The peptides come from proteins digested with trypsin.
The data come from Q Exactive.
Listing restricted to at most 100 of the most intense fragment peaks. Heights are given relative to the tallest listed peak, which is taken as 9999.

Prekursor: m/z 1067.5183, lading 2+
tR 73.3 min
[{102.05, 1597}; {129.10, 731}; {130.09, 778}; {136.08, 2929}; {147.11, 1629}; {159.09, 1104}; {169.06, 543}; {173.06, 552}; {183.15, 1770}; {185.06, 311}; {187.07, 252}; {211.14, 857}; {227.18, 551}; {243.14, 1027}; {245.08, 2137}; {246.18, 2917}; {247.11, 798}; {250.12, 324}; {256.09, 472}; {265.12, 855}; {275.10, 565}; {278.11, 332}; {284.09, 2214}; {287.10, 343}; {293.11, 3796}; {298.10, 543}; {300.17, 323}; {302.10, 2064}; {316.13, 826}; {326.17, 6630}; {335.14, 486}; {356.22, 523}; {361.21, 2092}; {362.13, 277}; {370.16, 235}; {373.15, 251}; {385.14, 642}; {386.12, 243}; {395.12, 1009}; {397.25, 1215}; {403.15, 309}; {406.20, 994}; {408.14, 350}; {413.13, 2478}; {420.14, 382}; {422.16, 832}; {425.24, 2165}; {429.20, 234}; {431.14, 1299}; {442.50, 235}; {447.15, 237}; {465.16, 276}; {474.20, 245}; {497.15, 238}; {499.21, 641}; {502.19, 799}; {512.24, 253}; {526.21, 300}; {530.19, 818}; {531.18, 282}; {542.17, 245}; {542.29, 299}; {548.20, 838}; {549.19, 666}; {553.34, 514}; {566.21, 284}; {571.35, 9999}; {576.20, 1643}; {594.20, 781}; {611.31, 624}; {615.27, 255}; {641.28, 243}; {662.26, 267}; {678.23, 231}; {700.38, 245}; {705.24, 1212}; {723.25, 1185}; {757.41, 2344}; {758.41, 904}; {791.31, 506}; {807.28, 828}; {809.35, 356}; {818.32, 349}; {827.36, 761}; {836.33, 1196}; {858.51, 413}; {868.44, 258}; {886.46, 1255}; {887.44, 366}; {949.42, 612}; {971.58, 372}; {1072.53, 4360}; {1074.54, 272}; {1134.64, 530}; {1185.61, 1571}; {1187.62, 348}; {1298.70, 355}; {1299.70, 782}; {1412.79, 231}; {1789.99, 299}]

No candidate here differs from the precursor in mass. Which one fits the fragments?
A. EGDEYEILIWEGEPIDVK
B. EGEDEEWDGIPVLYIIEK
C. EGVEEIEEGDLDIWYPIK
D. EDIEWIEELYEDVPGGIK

Best fit: A

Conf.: confident
Interpreted peaks: a1 102.05, y1-H2O 129.10, y1-NH3 130.09, immonium Y 136.08, y1 147.11, immonium W 159.09, b2-H2O 169.06, int GD 173.06, int PI-CO 183.15, b2 187.07, int PI 211.14, int IL 227.18, int EI 243.14, int DE 245.08, y2 246.18, int EY-CO 265.12, int EY-H2O 275.10, b3-H2O 284.09, int EY 293.11, int IW 300.17, b3 302.10, int PID 326.17, int EIL 356.22, y3 361.21, int WEG 373.15, a4 403.15, int YEI 406.20, int DEY 408.14, b4-H2O 413.13, int EYE 422.16, int PIDV 425.24, b4 431.14, int GDEY 465.16, int WEGE 502.19, int LIWE 542.29, y5-H2O 553.34, a5 566.21, y5 571.35, b5-H2O 576.20, b5 594.20, y6 700.38, b6-H2O 705.24, b6 723.25, y7 757.41, b7-H2O 818.32, b7 836.33, y8-H2O 868.44, y8 886.46, b8 949.42, y9 1072.53, y10 1185.61, y11 1298.70